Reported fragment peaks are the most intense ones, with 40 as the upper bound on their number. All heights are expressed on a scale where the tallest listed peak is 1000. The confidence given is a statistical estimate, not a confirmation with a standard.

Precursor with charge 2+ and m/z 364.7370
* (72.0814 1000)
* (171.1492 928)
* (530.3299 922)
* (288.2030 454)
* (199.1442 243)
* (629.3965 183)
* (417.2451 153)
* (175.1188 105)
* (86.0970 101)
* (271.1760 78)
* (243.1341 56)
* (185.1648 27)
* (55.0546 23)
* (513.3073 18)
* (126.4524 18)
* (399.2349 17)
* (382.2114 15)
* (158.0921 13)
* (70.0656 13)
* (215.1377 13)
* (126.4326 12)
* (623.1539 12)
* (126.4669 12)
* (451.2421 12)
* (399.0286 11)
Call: VVVANKV
Confidence in the match: medium, 75%
Measured neutral mass: 727.459 Da
Annotation: 72.0814 imm. V | 171.1492 a(2) | 199.1442 b(2) | 513.3073 y(5)-NH3 | 530.3299 y(5) | 629.3965 y(6)

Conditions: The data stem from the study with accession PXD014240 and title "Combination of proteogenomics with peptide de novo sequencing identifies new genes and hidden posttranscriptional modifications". The origin of the sample is Sordaria macrospora. Conditions of this sample: strain: R19027 (wild type); genotype: wild type; genome: PRJNA391581; material: mycelium; time: 7 days; medium: BMM liquid medium; method: trypsin digestion, pH 8. The proteins underwent trypsin digestion.